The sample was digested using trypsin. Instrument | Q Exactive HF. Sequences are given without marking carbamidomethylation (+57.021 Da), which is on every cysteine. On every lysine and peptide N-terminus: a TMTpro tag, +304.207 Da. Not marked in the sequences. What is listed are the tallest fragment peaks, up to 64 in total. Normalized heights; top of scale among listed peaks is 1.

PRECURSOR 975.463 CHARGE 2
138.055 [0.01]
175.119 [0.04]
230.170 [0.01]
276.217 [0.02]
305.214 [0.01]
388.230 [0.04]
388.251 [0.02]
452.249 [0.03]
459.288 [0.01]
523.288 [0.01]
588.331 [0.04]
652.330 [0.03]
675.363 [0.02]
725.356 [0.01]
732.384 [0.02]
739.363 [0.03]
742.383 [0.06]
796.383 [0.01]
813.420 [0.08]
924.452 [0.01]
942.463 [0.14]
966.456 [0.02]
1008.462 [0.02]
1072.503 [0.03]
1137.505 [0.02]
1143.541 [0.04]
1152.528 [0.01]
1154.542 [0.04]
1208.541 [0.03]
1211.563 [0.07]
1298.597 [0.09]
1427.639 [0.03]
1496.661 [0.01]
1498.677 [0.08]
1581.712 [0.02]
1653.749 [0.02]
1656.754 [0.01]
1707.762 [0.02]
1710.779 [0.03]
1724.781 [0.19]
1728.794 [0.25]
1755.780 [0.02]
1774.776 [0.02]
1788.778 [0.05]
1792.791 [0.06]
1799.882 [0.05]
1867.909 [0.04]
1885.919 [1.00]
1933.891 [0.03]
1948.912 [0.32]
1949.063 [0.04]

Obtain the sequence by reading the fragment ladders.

Since the precursor at m/z 975.463 has charge 2+, its neutral mass is 1948.911 Da.

The y-ion series, read from the C-terminus, with a start of 19.018 (water plus a proton):
y1 175.119: +156.101 = R
y? 388.230: +213.111 = perhaps G + R, or N + V (order unknown)
y? 742.383: +354.153 = a stretch of undetermined residues
y? 813.420: +71.037 = A
y? 942.463: +129.043 = E
y? 1154.542: +212.079 = perhaps D + P (order unknown)
y? 1211.563: +57.021 = G
y? 1298.597: +87.034 = S
y? 1427.639: +129.042 = E
y? 1498.677: +71.038 = A
Taking the last y ion from MH+ leaves 451.24 = M(+15.99) with the terminal +304.21

Start at 1.007 (a proton) and follow the b series from the N-terminus:
b1 452.249: +451.242 = M(+15.99) with the terminal +304.21
b2 523.288: +71.039 = A
b3 652.330: +129.042 = E
b4 739.363: +87.033 = S
b5 796.383: +57.020 = G
b7 1008.462: +212.079 = perhaps D + P (order unknown)
b8 1137.505: +129.043 = E
b9 1208.541: +71.036 = A

Combined: M[Oxidation]AESG(212.079 Da)EA(354.153 Da)(213.111 Da)R. These steps give only the mass of each gap.

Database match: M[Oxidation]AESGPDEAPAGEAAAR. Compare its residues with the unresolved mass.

212.079 = PD (calculated 212.080)
354.153 = PAGE (calculated 354.154)
213.111 = AAA (calculated 213.111)
Peptide mass: 1948.912 Da (calculated).

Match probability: 99%
Matched peaks: 175.119 is y_1, 305.214 is cleaved tag, 388.230 is y_4, 452.249 is b_1, 459.288 is b_2-CH4SO, 523.288 is b_2, 588.331 is b_3-CH4SO, 652.330 is b_3, 675.363 is b_4-CH4SO, 725.356 is y_8-NH3, 732.384 is b_5-CH4SO, 739.363 is b_4, 742.383 is y_8, 796.383 is b_5, 813.420 is y_9, 924.452 is y_10-H2O, 942.463 is y_10, 966.456 is precursor-H2O++, 1008.462 is b_7, 1137.505 is b_8, 1154.542 is y_12, 1208.541 is b_9, 1211.563 is y_13, 1298.597 is y_14, 1427.639 is y_15, 1498.677 is y_16